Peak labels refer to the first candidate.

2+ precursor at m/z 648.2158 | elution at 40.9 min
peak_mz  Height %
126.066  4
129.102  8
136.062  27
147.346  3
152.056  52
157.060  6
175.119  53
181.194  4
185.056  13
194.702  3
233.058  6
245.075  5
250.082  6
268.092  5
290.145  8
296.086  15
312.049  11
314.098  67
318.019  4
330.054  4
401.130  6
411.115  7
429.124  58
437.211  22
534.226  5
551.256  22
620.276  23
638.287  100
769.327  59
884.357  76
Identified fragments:
y5 638.287
y7 884.357
b3-H3PO4 314.098
y6 769.327
b4-H3PO4 429.124
y1 175.119
y5-H2O 620.276
y4 551.256
y3 437.211
b2-H3PO4 185.056
y2 290.145
internal DE 245.075
y4-NH3 534.226
Rank 1: S(ph)DEDMSNFDR (confidence 0.99)
Modifications: phosphorylation on S1
Monoisotopic mass: 1294.4173 Da
Precursor error: -0.2 ppm
Matched intensity: 75%
Bond coverage: 7 of 9
Source protein: Prostaglandin E synthase 3 (PTGES3, Q15185)
Specificity: one end was not made by the enzyme
Order taken from the database: S1-E3

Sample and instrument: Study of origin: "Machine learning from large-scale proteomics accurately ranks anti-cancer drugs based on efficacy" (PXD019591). The sample material stems from Homo sapiens. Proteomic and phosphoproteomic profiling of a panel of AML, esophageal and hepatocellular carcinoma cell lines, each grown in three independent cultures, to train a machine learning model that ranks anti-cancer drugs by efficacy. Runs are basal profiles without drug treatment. The sample: material: cancer cell line. Digestion of the proteins employed trypsin. Spectra were acquired on Q Exactive Plus.